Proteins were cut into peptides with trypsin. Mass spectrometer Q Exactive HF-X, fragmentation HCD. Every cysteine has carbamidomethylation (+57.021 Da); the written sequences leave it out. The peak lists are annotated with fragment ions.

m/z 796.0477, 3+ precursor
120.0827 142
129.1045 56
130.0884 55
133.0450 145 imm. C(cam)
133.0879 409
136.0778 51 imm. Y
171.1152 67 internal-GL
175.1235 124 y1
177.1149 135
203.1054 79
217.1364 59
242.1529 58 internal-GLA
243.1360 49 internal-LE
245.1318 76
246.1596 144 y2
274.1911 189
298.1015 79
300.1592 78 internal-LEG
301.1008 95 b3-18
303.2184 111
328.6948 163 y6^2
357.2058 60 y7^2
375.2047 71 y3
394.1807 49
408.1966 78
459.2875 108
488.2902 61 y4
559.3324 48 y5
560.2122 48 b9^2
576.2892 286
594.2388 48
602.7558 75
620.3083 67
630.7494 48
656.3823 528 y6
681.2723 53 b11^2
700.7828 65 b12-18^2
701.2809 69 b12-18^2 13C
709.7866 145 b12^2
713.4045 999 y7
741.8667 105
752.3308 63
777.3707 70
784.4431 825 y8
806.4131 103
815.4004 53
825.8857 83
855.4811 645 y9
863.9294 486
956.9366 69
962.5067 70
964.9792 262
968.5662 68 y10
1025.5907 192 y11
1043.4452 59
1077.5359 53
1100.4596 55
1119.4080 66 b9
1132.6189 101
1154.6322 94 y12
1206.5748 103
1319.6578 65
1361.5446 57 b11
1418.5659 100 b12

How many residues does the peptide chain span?
Peptide length = 22 residues.

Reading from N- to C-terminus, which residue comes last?
R = arginine.

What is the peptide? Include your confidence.
GTCPYHENCLEGLAAGPAIEAR (secure)

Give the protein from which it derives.
Fructokinase (CKN69_05285, A0A2R8A2U8, Carnobacterium divergens), residues 167 to 188.

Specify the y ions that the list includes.
y1, y2, y3, y4, y5, y6, y7, y8, y9, y10, y11 and y12.

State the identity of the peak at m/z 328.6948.
m/z: 328.6948 | Ion: y6^2 | Description: the last 6 residues (PAIEAR), charge 2+

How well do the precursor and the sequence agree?
Computed m/z 796.0353, giving +15.5 ppm error.